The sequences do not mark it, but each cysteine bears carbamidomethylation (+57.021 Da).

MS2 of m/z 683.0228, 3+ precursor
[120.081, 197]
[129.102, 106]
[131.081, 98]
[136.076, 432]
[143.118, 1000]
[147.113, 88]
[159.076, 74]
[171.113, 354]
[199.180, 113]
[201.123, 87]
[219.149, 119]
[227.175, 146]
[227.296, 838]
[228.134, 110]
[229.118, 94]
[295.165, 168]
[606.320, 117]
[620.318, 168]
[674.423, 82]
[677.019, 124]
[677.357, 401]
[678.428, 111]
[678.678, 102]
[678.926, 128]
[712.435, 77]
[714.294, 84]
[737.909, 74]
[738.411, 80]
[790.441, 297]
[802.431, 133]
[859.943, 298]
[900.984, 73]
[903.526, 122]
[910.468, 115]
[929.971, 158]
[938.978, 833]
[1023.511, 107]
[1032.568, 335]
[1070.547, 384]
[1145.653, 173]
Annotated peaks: 147.113 is y1 | 606.320 is y5 | 677.357 is y6 | 790.441 is y7 | 903.526 is y8 | 1032.568 is y9 | 1145.653 is y10 | 737.909 is y13 2+ | 802.431 is y14 2+ | 859.943 is y15 2+ | 910.468 is y16 2+ | 938.978 is y17 2+ | 171.113 is b2 | 228.134 is b3 | 129.102 is y1-H2O | 929.971 is y17-H2O 2+ | 143.118 is a2 | 677.019 is precursor-H2O 3+ | 131.081 is int(GT-CO) | 159.076 is int(GT) | 199.180 is int(LI-CO) | 227.175 is int(LI) | 738.411 is y13 2+ 13C
Interpretation: GLGTDEDTLIEILASRTN(deam)K
Chance of being right: 95%
Not ruled out: none
Chemical formula: C86H147N23O34
Calculated monoisotopic mass: 2046.0481 Da
Precursor error: -0.7 ppm
Matched intensity: 62%
Bond coverage: 12 of 18
Protein: Annexin A1 (ANXA1, P04083)
Species: Homo sapiens
Neutral mass: 2046.047 Da

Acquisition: The specimen is from Homo sapiens. Proteolysis: trypsin. How were the spectra acquired? On Orbitrap Exploris 480, using HCD.